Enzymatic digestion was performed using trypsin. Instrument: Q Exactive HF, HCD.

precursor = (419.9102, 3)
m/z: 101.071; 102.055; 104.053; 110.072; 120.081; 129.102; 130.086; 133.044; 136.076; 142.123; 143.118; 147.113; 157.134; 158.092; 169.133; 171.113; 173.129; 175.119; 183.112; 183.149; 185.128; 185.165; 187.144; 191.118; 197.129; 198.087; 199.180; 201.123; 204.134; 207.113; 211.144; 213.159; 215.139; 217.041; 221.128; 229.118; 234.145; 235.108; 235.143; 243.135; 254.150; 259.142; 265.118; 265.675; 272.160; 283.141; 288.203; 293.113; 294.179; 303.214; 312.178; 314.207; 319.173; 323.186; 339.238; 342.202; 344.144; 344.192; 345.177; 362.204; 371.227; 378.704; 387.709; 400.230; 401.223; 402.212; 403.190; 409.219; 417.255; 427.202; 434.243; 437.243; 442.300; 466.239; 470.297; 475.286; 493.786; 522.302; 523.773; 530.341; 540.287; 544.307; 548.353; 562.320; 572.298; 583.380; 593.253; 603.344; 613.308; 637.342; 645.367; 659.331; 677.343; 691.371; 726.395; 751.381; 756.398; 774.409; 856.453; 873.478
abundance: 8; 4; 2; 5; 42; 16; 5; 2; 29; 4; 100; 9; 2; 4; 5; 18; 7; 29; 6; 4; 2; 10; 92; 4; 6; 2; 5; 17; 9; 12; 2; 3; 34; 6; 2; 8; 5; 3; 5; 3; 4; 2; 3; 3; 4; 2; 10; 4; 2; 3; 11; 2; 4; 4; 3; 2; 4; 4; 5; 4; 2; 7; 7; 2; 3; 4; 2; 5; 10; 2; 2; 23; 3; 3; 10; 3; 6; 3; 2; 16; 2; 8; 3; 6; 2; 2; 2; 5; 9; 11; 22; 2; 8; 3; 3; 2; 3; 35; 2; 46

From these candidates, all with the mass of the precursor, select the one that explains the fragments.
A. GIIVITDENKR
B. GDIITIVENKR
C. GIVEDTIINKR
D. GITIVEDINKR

D. How many b and y ions does each candidate match? 5 for A, 5 for B, 7 for C and 15 for D.

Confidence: 0.99
Interpreted peaks: 102.06 (Imm-E), 143.12 (a2), 158.09 (y1-NH3), 171.11 (b2), 175.12 (y1), 254.15 (b3-H2O), 265.68 (y4^2), 272.16 (b3), 303.21 (y2), 314.21 (internal TIV), 323.19 (y5^2), 342.20 (internal IVE), 344.14 (internal VED), 378.70 (y6-H2O^2), 387.71 (y6^2), 400.23 (y3-NH3), 417.26 (y3), 437.24 (y7^2), 493.79 (y8^2), 530.34 (y4), 544.31 (y9^2), 645.37 (y5), 756.40 (y6-H2O), 774.41 (y6), 856.45 (y7-NH3), 873.48 (y7)